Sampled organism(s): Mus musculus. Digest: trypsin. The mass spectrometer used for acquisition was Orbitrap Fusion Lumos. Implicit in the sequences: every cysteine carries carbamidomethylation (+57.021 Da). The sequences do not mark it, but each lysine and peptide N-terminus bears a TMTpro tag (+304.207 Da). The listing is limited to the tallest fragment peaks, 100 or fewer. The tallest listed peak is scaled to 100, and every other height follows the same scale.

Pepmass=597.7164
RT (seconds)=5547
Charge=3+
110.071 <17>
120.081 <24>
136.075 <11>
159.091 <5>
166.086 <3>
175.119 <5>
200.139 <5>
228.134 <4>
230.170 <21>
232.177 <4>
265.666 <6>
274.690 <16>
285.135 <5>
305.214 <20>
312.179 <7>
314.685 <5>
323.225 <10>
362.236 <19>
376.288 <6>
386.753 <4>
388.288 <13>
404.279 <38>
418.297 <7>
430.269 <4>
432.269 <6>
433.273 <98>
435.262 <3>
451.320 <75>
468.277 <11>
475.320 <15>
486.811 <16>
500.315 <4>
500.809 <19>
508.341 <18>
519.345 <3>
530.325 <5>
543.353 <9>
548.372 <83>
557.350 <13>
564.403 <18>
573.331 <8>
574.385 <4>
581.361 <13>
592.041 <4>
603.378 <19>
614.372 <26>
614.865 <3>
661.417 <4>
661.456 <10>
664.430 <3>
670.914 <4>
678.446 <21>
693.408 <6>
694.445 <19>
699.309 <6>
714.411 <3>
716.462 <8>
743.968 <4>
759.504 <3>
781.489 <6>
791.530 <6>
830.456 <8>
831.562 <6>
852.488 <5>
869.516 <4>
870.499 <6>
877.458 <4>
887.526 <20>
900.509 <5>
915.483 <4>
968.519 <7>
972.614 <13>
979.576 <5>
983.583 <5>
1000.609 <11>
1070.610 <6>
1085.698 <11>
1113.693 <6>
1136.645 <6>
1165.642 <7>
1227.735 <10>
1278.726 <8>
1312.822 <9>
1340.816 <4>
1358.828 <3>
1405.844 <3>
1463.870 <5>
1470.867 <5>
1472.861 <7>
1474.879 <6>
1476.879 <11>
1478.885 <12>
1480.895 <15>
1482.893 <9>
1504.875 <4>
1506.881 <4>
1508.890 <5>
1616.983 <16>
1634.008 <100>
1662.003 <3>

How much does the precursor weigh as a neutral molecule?
First m/z − 1.00728, then × 3: 1790.127 Da.

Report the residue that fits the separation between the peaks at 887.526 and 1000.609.
Observed 113.083, residue mass 113.084, matched to leucine or isoleucine (L/I).

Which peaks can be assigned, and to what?
451.32,y1
564.40,y2
678.45,y3
791.53,y4
887.53,b5
1000.61,b6
500.81,b6(2+)
1113.69,b7
557.35,b7(2+)
1227.74,b8
614.37,b8(2+)
1340.82,b9
670.91,b9(2+)
661.42,y3-NH3
1312.82,y9-H2O
573.33,b2-NH3
869.52,b5-H2O
870.50,b5-NH3
435.26,b5-H2O(2+)
983.58,b6-NH3
972.61,a6
1085.70,a7
592.04,p-NH3(3+)
305.21,intact tag

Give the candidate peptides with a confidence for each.
REPLSLINLK
Confidence in the match: 99%
Further peaks fit a co-eluting peptide: GAPPSSNIEDFHGLLPK (4+), giving b2 433.27, b3 530.33, y2 548.37, y3 661.46, b5 714.41, y5 831.56, b7 915.48